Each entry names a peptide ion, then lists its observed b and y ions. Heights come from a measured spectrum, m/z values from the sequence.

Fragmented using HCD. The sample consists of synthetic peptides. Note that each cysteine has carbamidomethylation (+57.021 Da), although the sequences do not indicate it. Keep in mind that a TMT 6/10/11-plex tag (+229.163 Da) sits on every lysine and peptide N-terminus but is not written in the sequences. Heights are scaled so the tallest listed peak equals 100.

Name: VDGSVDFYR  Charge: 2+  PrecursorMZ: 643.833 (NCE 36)
175.119,35 y1+
329.239,14 b1+
338.182,8 y2+
444.266,38 b2+
485.251,84 y3+
501.287,2 b3+
588.319,18 b4+
600.278,2 y4+
687.387,11 b5+
802.414,100 b6+
843.400,57 y7+
949.483,26 b7+
958.427,26 y8+
1112.546,8 b8+

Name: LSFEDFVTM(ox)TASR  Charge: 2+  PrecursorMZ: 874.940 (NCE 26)
175.119,17 y1+
262.151,3 y2+
333.188,5 y3+
343.254,52 b1+
430.286,20 b2+
434.236,7 y4+
577.355,12 b3+
682.319,11 y6+
706.397,21 b4+
781.387,3 y7+
821.424,100 b5+
928.456,56 y8+
968.493,13 b6+
1043.483,13 y9+
1067.561,23 b7+
1168.609,9 b8+
1172.525,10 y10+
1315.644,5 b9+
1319.594,9 y11+
1406.626,31 y12+
1416.692,4 b10+
1487.729,3 b11+
1574.761,4 b12+

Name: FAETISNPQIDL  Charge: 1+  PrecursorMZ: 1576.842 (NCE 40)
377.239,52 b1+
448.276,46 b2+
577.318,100 b3+
678.366,64 b4+
791.450,12 b5+
878.482,7 b6+
992.525,5 b7+

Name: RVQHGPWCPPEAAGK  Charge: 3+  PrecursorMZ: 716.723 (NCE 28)
375.732,11 b4++
376.276,29 y1+
386.271,11 b1+
401.237,32 y6++
404.243,43 b5++
433.297,51 y2+
449.763,78 y7++
452.769,20 b6++
485.340,3 b2+
504.334,58 y3+
529.779,3 y8++
545.809,29 b7++
575.371,63 y4+
613.398,15 b3+
625.824,22 b8++
674.351,9 b9++
704.414,34 y5+
750.457,21 b4+
787.398,11 b11++
801.467,100 y6+
807.479,18 b5+
822.917,4 b12++
858.436,3 b13++
898.520,92 y7+
904.531,4 b6+
1058.550,11 y8+
1090.611,13 b7+
1250.641,6 b8+

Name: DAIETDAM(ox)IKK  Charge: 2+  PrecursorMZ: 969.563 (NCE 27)
345.197,44 b1+
376.276,33 y1+
416.234,19 b2+
529.318,37 b3+
532.849,54 y5++
640.886,10 y7++
658.361,49 b4+
733.534,25 y2+
759.409,15 b5+
761.949,6 y9++
781.929,26 b10++
797.468,86 y10++
846.618,12 y3+
874.436,100 b6+
945.473,16 b7+
993.653,9 y4+
1064.690,56 y5+
1092.508,12 b8+
1179.717,7 y6+
1280.765,15 y7+
1409.807,16 y8+
1562.850,8 b10+

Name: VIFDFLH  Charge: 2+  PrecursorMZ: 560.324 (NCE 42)
156.077,98 y1+
269.161,7 y2+
329.239,30 b1+
416.229,1 y3+
442.323,23 b2+
589.391,9 b3+
704.418,100 b4+
851.486,12 b5+
964.570,1 b6+

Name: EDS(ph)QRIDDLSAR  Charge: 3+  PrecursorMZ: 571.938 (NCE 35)
175.119,81 y1+
246.156,6 y2+
281.153,3 y5++
333.188,12 y3+
359.213,12 b1+
446.272,100 y4+
463.203,10 b5++
473.259,14 y8++
474.240,43 b2+
537.289,94 y9++
561.299,58 y5+
577.258,8 b7++
634.771,12 b8++
676.326,47 y6+
789.410,31 y7+

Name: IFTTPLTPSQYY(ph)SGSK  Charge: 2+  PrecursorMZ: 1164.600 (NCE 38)
343.254,100 b1+
376.276,32 y1+
463.308,17 y2+
490.323,61 b2+
520.329,28 y3+
591.370,70 b3+
607.361,33 y4+
663.302,5 y9++
692.418,74 b4+
713.826,2 y10++
789.471,1 b5+
818.895,1 y12++
850.391,15 y5+
902.555,21 b6+
1003.603,21 b7+
1013.454,14 y6+
1228.545,8 y8+
1315.746,1 b10+
1325.598,37 y9+
1426.645,7 y10+
1478.809,1 b11+
1636.782,13 y12+
1737.830,1 y13+

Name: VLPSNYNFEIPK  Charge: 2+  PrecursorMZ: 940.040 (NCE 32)
329.239,40 b1+
376.276,6 y1+
442.323,56 b2+
473.328,100 y2+
586.413,13 y3+
626.407,3 b4+
715.455,7 y4+
719.382,3 y10++
740.450,7 b5+
775.924,5 y11++
862.524,5 y5+
903.514,5 b6+
976.567,5 y6+
1017.557,6 b7+
1139.630,3 y7+
1164.625,4 b8+
1253.673,1 y8+
1293.668,20 b9+
1340.705,2 y9+
1406.752,17 b10+
1437.758,20 y10+
1550.842,5 y11+

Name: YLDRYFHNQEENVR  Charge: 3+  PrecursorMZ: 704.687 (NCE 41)
175.119,100 y1+
274.187,9 y2+
388.230,21 y3+
389.226,18 b4++
393.234,20 b1+
470.758,3 b5++
506.318,14 b2+
513.242,8 y8++
517.273,20 y4+
612.822,19 b7++
621.345,38 b3+
646.315,11 y5+
669.843,19 b8++
733.873,10 b9++
746.358,18 y11++
774.374,17 y6+
777.446,2 b4+
798.394,9 b10++
860.414,3 y13++
862.915,7 b11++
888.417,30 y7+
919.937,5 b12++
969.471,6 b13++
1025.476,15 y8+
1172.544,10 y9+
1335.608,4 y10+

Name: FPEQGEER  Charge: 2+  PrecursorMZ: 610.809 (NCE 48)
175.119,100 y1+
304.162,70 y2+
374.167,2 y6++
377.239,87 b1+
433.204,3 y3+
474.291,4 b2+
490.226,10 y4+
603.334,24 b3+
618.284,18 y5+
731.393,5 b4+
747.327,6 y6+
788.414,5 b5+
844.380,25 y7+
917.457,1 b6+

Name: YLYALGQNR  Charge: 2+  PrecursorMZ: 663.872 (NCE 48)
175.119,54 y1+
289.162,11 y2+
393.234,100 b1+
417.220,3 y3+
474.242,13 y4+
506.318,78 b2+
587.326,7 y5+
658.363,8 y6+
669.381,63 b3+
740.418,41 b4+
821.426,10 y7+
853.502,4 b5+
934.510,7 y8+

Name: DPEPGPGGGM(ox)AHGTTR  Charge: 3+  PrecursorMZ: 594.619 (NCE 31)
175.119,4 y1+
276.167,2 y2+
321.670,3 y6++
345.197,22 b1+
377.214,2 y3+
395.187,3 y7++
423.698,4 y8++
434.236,19 y4+
442.250,6 b2+
452.209,10 y9++
480.719,2 y10++
529.246,52 y11++
557.757,6 y12++
571.295,100 y5+
606.282,48 y13++
642.332,9 y6+
668.345,1 b4+
674.811,6 b12++
703.322,1 b13++
719.331,7 y15++
725.367,52 b5+
753.846,2 b14++
789.367,3 y7+
804.370,1 b15++
846.389,4 y8+
879.441,3 b7+
903.410,5 y9+
936.462,2 b8+
960.432,10 y10+
993.484,6 b9+
1057.484,5 y11+
1114.506,4 y12+
1211.556,2 y13+